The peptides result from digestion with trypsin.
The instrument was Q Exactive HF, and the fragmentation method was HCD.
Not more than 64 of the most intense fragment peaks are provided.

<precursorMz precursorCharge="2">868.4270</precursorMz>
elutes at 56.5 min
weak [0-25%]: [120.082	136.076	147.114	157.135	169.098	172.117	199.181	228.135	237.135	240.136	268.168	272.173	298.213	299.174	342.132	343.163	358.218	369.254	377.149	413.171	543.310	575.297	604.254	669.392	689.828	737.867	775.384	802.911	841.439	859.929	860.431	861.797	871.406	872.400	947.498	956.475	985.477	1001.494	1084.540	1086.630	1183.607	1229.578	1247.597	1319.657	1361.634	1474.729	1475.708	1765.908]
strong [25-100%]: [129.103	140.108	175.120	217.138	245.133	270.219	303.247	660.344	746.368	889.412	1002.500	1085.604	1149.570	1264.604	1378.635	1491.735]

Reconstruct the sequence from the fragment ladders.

Precursor m/z = 868.4270, charge = 2+, neutral mass = 1734.839 Da.

y series from the C-terminal end, starting value H2O + H+ (19.018):
y1 147.114: +128.096 = K
y? 660.344: +513.230 = a gap (residues unknown)
y? 775.384: +115.040 = D
y? 889.412: +114.028 = N
y? 1002.500: +113.088 = L/I
y? 1149.570: +147.070 = F
y? 1264.604: +115.034 = D
y? 1378.635: +114.031 = N
y? 1491.735: +113.100 = L/I
Whole peptide (MH+) minus the last y ion: 244.11 = possibly F + P, or L/I + M (order not shown)

Start at 1.007 (a proton) and follow the b series from the N-terminus:
b2 245.133: +244.126 = possibly F + P, or L/I + M (order not shown)
b3 358.218: +113.085 = L/I
b? 1474.729: +1116.511 = a gap (residues unknown)
Beyond the last b ion, up to the whole peptide (MH+, less water): 243.11 = possibly D + K, or G + W (order not shown)

b 1474.729 plus y 660.344 differs from the neutral mass plus two protons by 398.22 = a gap (residues unknown)
b 1474.729 plus y 147.114 differs from the neutral mass plus two protons by 115.01 = D

The steps fix <244.126>LNDFLND<398.22>DK, where a mass stands for residues that they leave open. Mass does not tell L from I, so L stands for either.

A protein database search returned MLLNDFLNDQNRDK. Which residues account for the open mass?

ML weighs 244.125, for the gap of 244.126.
QNR weighs 398.203, for the gap of 398.22.
Calculated mass 1734.836 Da; observed 1734.839 Da.

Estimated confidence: 99%
Peak identities:
- y1, 147.114
- y5, 660.344
- y6, 775.384
- y7, 889.412
- y8, 1002.500
- y9, 1149.570
- y9++, 575.297
- y10, 1264.604
- y11, 1378.635
- y11++, 689.828
- y12, 1491.735
- y12++, 746.368
- y13++, 802.911
- b2, 245.133
- b3, 358.218
- b12, 1474.729
- b12++, 737.867
- y1-H2O, 129.103
- y7-H2O, 871.406
- y7-NH3, 872.400
- y8-NH3, 985.477
- y10-NH3, 1247.597
- y11-NH3, 1361.634
- a2, 217.138
- prec-NH3++, 859.929
- LN internal, 228.135
- LND internal, 343.163
- NDF internal, 377.149
- immonium F, 120.082
- prec-NH3++ iso1, 860.431